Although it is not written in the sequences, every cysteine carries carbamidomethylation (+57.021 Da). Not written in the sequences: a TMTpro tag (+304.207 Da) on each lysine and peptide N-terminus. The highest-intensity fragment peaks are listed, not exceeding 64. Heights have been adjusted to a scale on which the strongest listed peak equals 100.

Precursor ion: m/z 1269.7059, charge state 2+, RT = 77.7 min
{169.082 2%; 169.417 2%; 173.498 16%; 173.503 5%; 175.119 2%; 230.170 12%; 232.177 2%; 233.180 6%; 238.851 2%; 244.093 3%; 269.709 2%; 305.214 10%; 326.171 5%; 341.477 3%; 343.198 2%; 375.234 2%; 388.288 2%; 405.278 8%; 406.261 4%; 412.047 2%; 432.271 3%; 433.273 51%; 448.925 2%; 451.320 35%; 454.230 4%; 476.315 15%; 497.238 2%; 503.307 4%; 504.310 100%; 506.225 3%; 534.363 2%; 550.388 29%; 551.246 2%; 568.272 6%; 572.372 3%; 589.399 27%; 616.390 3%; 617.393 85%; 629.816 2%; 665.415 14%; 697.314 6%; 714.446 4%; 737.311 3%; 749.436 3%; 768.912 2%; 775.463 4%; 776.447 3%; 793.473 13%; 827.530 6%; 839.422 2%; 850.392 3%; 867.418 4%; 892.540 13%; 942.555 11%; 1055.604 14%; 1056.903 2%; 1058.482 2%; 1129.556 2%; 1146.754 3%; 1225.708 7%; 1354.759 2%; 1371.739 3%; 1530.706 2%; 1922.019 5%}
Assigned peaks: y1 +K = 451.320 | y2 +V = 550.388 | y3 +D = 665.415 | y4 +Q = 793.473 | y5 +V = 892.540 | y6 +Y = 1055.604 | y8 +GI = 1225.708 | y9 +E = 1354.759 | y14 = 1922.019 | b1 +Q = 433.273 | b2 +A = 504.310 | b3 +I = 617.393 | b4 +P = 714.446 | b5 +L = 827.530 | b6 +D = 942.555 | y4-18 = 775.463 | y4-17 = 776.447 | a1 = 405.278 | a2 = 476.315 | a3 = 589.399 | internal DQ = 244.093 | internal PLD = 326.171 | internal PLDQ = 454.230 | internal YVQD = 506.225 | internal PLDQN = 568.272 | internal PLDQNE = 697.314 | whole tag = 305.214
Top hit: QAIPLDQNEGIYVQDVK, confident, 99%
Modified residues: only the fixed ones
Elemental formula: C101[13C]14H186N24[15N]4O35
Error: -0.6 ppm
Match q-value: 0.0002
Organism: Rattus norvegicus
Measured neutral mass: 2537.397 Da

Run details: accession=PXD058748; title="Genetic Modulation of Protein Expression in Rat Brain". The sample is from Rattus norvegicus. Conditions of this sample: material: whole brain. The digesting enzyme was trypsin. Recorded with HCD fragmentation (instrument: Orbitrap Fusion).